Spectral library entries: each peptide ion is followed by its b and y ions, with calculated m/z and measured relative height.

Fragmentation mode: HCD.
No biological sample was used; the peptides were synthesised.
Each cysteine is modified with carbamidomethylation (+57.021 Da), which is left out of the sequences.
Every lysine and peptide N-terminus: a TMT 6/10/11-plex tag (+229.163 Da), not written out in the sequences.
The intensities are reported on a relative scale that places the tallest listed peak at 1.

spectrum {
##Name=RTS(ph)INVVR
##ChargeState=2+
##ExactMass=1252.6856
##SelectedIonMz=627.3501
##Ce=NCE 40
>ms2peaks
175.119 (int. 1.00) [y1] / 274.187 (int. 0.12) [y2] / 373.256 (int. 0.08) [y3] / 386.271 (int. 0.19) [b1] /
441.226 (int. 0.10) [b5++] / 487.299 (int. 0.10) [y4] / 490.760 (int. 0.05) [b6++] / 540.294 (int. 0.04) [b7++] /
600.383 (int. 0.19) [y5] / 1079.581 (int. 0.01) [b7]
}

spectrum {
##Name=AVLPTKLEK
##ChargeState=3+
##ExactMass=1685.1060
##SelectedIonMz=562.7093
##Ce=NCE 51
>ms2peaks
301.207 (int. 1.00) [b1] / 376.276 (int. 0.20) [y1] / 400.276 (int. 0.72) [b2] / 505.318 (int. 0.13) [y2] /
513.360 (int. 0.26) [b3] / 534.863 (int. 0.01) [b6++] / 587.384 (int. 0.03) [y6++] / 610.413 (int. 0.01) [b4] /
618.402 (int. 0.12) [y3] / 711.460 (int. 0.02) [b5] / 1173.761 (int. 0.01) [y6]
}

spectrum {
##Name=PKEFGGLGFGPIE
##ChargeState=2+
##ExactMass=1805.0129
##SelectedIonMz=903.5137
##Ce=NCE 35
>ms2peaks
148.060 (int. 0.02) [y1] / 261.145 (int. 0.07) [y2] / 358.197 (int. 0.23) [y3] / 415.219 (int. 0.14) [y4] /
537.821 (int. 0.17) [b6++] / 562.287 (int. 0.02) [y5] / 594.363 (int. 0.33) [b7++] / 619.309 (int. 0.02) [y6] /
622.874 (int. 0.70) [b8++] / 684.481 (int. 0.05) [b2] / 696.408 (int. 0.41) [b9++] / 724.919 (int. 1.00) [b10++] /
773.445 (int. 0.08) [b11++] / 813.523 (int. 0.09) [b3] / 829.987 (int. 0.13) [b12++] / 960.592 (int. 0.05) [b4] /
1017.613 (int. 0.05) [b5] / 1074.635 (int. 0.11) [b6] / 1187.719 (int. 0.12) [b7] / 1244.740 (int. 0.14) [b8] /
1391.809 (int. 0.09) [b9] / 1448.830 (int. 0.09) [b10]
}

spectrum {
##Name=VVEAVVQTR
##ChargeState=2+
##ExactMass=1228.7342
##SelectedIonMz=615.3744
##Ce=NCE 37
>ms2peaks
175.119 (int. 0.52) [y1] / 276.167 (int. 0.10) [y2] / 329.239 (int. 0.72) [b1] / 404.225 (int. 0.09) [y3] /
428.307 (int. 0.27) [b2] / 503.294 (int. 0.10) [y4] / 557.350 (int. 0.41) [b3] / 602.362 (int. 0.09) [y5] /
628.387 (int. 0.84) [b4] / 673.399 (int. 0.47) [y6] / 727.455 (int. 1.00) [b5] / 802.442 (int. 0.37) [y7] /
826.524 (int. 0.44) [b6] / 901.510 (int. 0.83) [y8] / 954.582 (int. 0.14) [b7]
}

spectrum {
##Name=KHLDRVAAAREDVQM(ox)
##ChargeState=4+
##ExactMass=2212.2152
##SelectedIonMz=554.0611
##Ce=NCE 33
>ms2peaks
166.053 (int. 0.90) [y1] / 294.112 (int. 0.06) [y2] / 294.218 (int. 0.18) [b1++] / 362.747 (int. 0.06) [b2++] /
370.238 (int. 0.29) [b5+++] / 393.180 (int. 0.06) [y3] / 403.261 (int. 0.07) [b6+++] / 419.289 (int. 0.04) [b3++] /
426.940 (int. 0.06) [b7+++] / 450.619 (int. 0.05) [b8+++] / 476.803 (int. 0.46) [b4++] / 526.332 (int. 0.05) [b10+++] /
607.688 (int. 0.93) [b12+++] / 631.320 (int. 0.17) [y11++] / 640.711 (int. 0.46) [b13+++] / 683.397 (int. 1.00) [b14+++] /
813.904 (int. 0.06) [y14++] / 1105.531 (int. 0.04) [y10]
}

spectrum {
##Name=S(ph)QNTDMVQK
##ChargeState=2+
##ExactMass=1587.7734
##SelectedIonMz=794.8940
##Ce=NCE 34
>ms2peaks
376.276 (int. 1.00) [y1] / 397.169 (int. 0.20) [b1] / 504.334 (int. 0.47) [y2] / 603.403 (int. 0.19) [y3] /
639.270 (int. 0.05) [b3] / 734.443 (int. 0.55) [y4] / 849.470 (int. 0.11) [y5] / 855.345 (int. 0.12) [b5] /
950.518 (int. 0.12) [y6] / 986.385 (int. 0.04) [b6] / 1064.561 (int. 0.09) [y7] / 1085.454 (int. 0.04) [b7] /
1192.619 (int. 0.11) [y8] / 1213.512 (int. 0.06) [b8]
}

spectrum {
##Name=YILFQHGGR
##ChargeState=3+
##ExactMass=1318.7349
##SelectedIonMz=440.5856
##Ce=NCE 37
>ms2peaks
175.119 (int. 0.42) [y1] / 213.614 (int. 0.20) [y4++] / 232.140 (int. 0.04) [y2] / 289.162 (int. 0.55) [y3] /
351.178 (int. 0.03) [y6++] / 393.234 (int. 0.61) [b1] / 426.221 (int. 0.53) [y4] / 506.318 (int. 1.00) [b2] /
554.279 (int. 0.20) [y5] / 619.402 (int. 0.78) [b3] / 701.348 (int. 0.12) [y6] / 766.470 (int. 0.12) [b4] /
814.432 (int. 0.05) [y7] / 894.529 (int. 0.04) [b5]
}

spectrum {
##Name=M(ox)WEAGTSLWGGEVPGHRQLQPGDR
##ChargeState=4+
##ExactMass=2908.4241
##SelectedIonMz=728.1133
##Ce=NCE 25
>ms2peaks
175.119 (int. 0.04) [y1] / 596.968 (int. 0.22) [y16+++] / 630.831 (int. 0.14) [y11++] / 634.662 (int. 0.04) [y17+++] /
663.673 (int. 0.02) [y18+++] / 680.366 (int. 0.06) [y12++] / 697.356 (int. 0.02) [y19+++] / 716.363 (int. 0.04) [y20+++] /
744.887 (int. 0.04) [y13++] / 763.365 (int. 0.04) [b4] / 773.398 (int. 0.24) [y14++] / 801.908 (int. 1.00) [y15++] /
820.386 (int. 0.04) [b5] / 894.948 (int. 0.73) [y16++] / 921.434 (int. 0.06) [b6] / 951.490 (int. 0.06) [y17++] /
995.006 (int. 0.06) [y18++] / 1008.466 (int. 0.12) [b7] / 1121.550 (int. 0.27) [b8]
}

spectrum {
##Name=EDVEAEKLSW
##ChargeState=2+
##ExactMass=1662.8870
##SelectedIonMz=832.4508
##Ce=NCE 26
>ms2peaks
205.097 (int. 0.02) [y1] / 359.213 (int. 0.23) [b1] / 474.240 (int. 0.81) [b2] / 573.308 (int. 0.24) [b3] /
630.348 (int. 0.58) [b7++] / 686.890 (int. 1.00) [b8++] / 702.351 (int. 0.41) [b4] / 730.406 (int. 1.00) [b9++] /
762.471 (int. 0.30) [y4] / 773.388 (int. 0.15) [b5] / 891.514 (int. 0.13) [y5] / 902.430 (int. 0.35) [b6] /
962.551 (int. 0.36) [y6] / 1091.593 (int. 0.26) [y7] / 1190.662 (int. 0.57) [y8] / 1305.689 (int. 0.24) [y9]
}

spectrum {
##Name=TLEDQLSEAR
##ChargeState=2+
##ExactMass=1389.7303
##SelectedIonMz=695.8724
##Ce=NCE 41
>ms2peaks
175.119 (int. 0.87) [y1] / 246.156 (int. 1.00) [y2] / 331.218 (int. 0.43) [b1] / 375.199 (int. 0.09) [y3] /
444.302 (int. 0.28) [b2] / 462.231 (int. 0.11) [y4] / 573.345 (int. 0.37) [b3] / 575.315 (int. 0.09) [y5] /
688.371 (int. 0.84) [b4] / 703.373 (int. 0.68) [y6] / 816.430 (int. 0.54) [b5] / 818.400 (int. 0.18) [y7] /
929.514 (int. 0.11) [b6] / 947.443 (int. 0.10) [y8] / 1016.546 (int. 0.07) [b7] / 1060.527 (int. 0.12) [y9] /
1145.589 (int. 0.05) [b8]
}

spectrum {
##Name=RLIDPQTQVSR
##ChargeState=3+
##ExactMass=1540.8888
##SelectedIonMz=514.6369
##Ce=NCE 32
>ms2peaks
175.119 (int. 0.04) [y1] / 193.639 (int. 0.01) [b1++] / 306.723 (int. 0.01) [b3++] / 361.219 (int. 0.01) [y3] /
364.237 (int. 1.00) [b4++] / 408.222 (int. 0.01) [y7++] / 476.793 (int. 0.02) [b6++] / 489.278 (int. 0.02) [y4] /
527.316 (int. 0.01) [b7++] / 590.326 (int. 0.05) [y5] / 591.346 (int. 0.05) [b8++] / 640.880 (int. 0.01) [b9++] /
684.396 (int. 0.01) [b10++] / 718.384 (int. 0.01) [y6] / 727.466 (int. 0.04) [b4] / 815.437 (int. 0.59) [y7]
}

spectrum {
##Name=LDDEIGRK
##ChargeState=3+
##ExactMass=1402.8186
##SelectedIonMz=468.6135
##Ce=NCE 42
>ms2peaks
266.692 (int. 0.02) [y2++] / 295.203 (int. 0.04) [y3++] / 343.254 (int. 0.18) [b1] / 351.745 (int. 0.25) [y4++] /
376.276 (int. 0.57) [y1] / 416.266 (int. 0.40) [y5++] / 458.281 (int. 0.38) [b2] / 473.780 (int. 0.23) [y6++] /
514.782 (int. 0.05) [b7++] / 531.293 (int. 0.09) [y7++] / 573.308 (int. 1.00) [b3] / 702.351 (int. 0.55) [b4] /
815.435 (int. 0.07) [b5] / 872.456 (int. 0.08) [b6] / 1061.579 (int. 0.04) [y7]
}

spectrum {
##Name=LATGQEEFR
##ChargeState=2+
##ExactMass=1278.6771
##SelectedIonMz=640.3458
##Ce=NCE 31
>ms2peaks
175.119 (int. 0.26) [y1] / 322.187 (int. 1.00) [y2] / 343.254 (int. 0.38) [b1] / 414.291 (int. 0.23) [b2] /
451.230 (int. 0.21) [y3] / 515.339 (int. 0.17) [b3] / 572.361 (int. 0.07) [b4] / 580.273 (int. 0.03) [y4] /
700.419 (int. 0.20) [b5] / 708.331 (int. 0.02) [y5] / 765.353 (int. 0.11) [y6] / 829.462 (int. 0.35) [b6] /
866.400 (int. 0.21) [y7] / 937.437 (int. 0.46) [y8] / 958.504 (int. 0.85) [b7] / 1105.573 (int. 0.17) [b8]
}

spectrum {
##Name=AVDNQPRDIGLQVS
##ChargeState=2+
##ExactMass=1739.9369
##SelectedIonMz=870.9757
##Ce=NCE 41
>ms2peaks
106.050 (int. 0.06) [y1] / 205.118 (int. 0.04) [y2] / 301.207 (int. 0.07) [b1] / 400.276 (int. 0.27) [b2] /
505.783 (int. 0.04) [b7++] / 515.303 (int. 1.00) [b3] / 563.296 (int. 0.18) [b8++] / 629.346 (int. 0.27) [b4] /
648.349 (int. 0.11) [b10++] / 704.891 (int. 0.10) [b11++] / 757.404 (int. 0.62) [b5] / 768.920 (int. 0.19) [b12++] /
854.457 (int. 0.04) [b6] / 984.547 (int. 0.17) [y9] / 1226.649 (int. 0.28) [y11] / 1341.676 (int. 0.04) [y12]
}